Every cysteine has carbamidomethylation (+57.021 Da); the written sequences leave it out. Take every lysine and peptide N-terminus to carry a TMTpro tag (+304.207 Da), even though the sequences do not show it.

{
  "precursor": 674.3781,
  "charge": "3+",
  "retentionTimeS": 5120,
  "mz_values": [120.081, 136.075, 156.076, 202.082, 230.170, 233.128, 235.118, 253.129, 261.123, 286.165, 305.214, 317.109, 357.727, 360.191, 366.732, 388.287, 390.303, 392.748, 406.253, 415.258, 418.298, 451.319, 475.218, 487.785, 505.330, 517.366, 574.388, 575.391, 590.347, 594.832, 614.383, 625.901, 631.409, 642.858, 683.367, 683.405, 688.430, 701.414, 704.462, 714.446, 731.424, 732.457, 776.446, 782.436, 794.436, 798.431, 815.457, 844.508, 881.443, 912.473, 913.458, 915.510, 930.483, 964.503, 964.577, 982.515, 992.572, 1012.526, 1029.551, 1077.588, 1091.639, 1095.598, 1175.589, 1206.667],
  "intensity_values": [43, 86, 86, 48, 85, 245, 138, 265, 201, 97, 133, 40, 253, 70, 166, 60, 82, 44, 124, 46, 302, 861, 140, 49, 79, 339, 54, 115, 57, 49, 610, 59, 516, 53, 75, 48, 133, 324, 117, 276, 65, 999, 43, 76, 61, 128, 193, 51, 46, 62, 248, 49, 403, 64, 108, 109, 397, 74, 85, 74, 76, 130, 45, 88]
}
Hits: {"LVNTPYVDNSYK": "99%"}
Modifications: only the fixed ones
Calculated mass: 2020.1126 Da
Precursor error: -0.1 ppm
Matched intensity: 72%
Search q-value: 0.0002
Protein: Serine beta-lactamase-like protein LACTB, mitochondrial (LACTB, P83111)
Position in protein: 383-394
Taxon: Homo sapiens
Measured neutral mass: 2020.112 Da
Fragment annotation: b4+ (732.457); y1+ (451.319); y2+ (614.383); b3+ (631.409); y5+ (930.483); b6+ (992.572); b2+ (517.366); y3+ (701.414); b1+ (418.298); b4-H2O+ (714.446); y5-NH3+ (913.458); internal PY-CO (233.128); internal PY (261.123); y4+ (815.457); internal PYVD (475.218); intact tag (305.214); y4-NH3+ (798.431); a4+ (704.462); a6+ (964.577); b8+ (1206.667); imm(Y) (136.075); y6+ (1029.551); a1+ (390.303); b7+ (1091.639); y6-NH3+ (1012.526); internal PYV (360.191); y5-H2O+ (912.473); internal NS (202.082); y3-H2O+ (683.405); y7-NH3+ (1175.589); internal DNS (317.109)

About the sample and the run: The sample material stems from Homo sapiens. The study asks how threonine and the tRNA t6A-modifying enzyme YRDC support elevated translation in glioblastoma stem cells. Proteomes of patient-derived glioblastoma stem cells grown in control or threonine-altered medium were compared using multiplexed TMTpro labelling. Sample details: strain: GSC456; material: glioblastoma stem cells; health: glioblastoma; fraction: 04. Proteolytic enzyme: trypsin. Tandem mass spectra were obtained on Orbitrap Fusion Lumos by means of HCD fragmentation.